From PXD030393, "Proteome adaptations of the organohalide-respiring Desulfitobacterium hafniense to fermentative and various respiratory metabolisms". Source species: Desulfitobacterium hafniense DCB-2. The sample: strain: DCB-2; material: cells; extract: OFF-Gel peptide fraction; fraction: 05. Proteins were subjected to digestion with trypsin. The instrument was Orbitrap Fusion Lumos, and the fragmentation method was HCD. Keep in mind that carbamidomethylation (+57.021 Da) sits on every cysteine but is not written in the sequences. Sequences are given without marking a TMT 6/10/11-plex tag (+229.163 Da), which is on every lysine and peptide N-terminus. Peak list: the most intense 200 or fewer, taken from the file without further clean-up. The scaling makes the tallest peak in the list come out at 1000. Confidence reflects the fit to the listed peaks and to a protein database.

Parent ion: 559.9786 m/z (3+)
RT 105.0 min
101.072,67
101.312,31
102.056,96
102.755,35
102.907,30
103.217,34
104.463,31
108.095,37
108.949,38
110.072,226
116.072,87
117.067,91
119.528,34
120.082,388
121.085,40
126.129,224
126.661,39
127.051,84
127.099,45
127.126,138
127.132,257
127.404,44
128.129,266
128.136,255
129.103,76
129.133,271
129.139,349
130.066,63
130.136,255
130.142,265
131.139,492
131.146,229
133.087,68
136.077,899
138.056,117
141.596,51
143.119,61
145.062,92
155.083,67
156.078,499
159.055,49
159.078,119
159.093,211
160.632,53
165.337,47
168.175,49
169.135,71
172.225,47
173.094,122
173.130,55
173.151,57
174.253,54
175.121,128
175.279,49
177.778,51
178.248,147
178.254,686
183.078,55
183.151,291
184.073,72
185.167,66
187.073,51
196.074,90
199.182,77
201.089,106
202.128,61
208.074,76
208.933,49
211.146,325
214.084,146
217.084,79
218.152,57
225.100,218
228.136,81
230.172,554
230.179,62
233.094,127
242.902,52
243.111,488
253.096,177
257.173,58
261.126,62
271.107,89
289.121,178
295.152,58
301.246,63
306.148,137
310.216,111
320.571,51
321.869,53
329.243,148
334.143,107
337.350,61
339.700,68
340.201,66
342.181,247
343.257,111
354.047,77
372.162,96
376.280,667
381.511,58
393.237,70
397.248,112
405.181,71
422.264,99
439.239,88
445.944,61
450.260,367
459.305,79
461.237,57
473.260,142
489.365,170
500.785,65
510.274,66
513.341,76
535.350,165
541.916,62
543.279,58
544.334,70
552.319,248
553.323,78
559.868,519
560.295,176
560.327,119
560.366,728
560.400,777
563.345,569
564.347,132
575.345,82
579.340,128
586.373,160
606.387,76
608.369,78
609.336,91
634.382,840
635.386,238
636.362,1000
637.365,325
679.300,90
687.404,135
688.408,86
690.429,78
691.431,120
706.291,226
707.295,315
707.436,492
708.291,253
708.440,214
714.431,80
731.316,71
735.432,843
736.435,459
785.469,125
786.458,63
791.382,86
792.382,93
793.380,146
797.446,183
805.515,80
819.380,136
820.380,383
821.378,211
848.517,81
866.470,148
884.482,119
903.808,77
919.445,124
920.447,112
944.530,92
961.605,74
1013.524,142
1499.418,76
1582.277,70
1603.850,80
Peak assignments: {"102.056": "imm(E)", "110.072": "imm(H)", "126.129": "reporter", "127.126": "reporter", "127.132": "reporter", "128.129": "reporter", "128.136": "reporter", "129.133": "reporter", "129.139": "reporter", "130.136": "reporter", "130.142": "reporter", "131.139": "reporter", "131.146": "reporter", "136.077": "imm(Y)", "156.078": "y1", "225.100": "y2-H2O", "228.136": "y4++", "230.172": "whole tag", "243.111": "y2", "310.216": "int(PLV)", "342.181": "y3", "397.248": "int(PLVS)", "422.264": "a2", "450.260": "b2", "535.350": "a3", "552.319": "y5", "553.323": "y5 13C", "563.345": "b3", "564.347": "b3 13C", "606.387": "a4", "634.382": "b4", "635.386": "b4 13C", "797.446": "b5", "866.470": "b6-H2O", "884.482": "b6", "1013.524": "b7"}
Assignment: GYLAYSELPLVSH [99%]
Monoisotopic mass: 1676.8977 Da
Error: +9.7 ppm
Protein: Glyceraldehyde-3-phosphate dehydrogenase (Dhaf_2756, B8FWG9)
Position in protein: 272-284
Species: Desulfitobacterium hafniense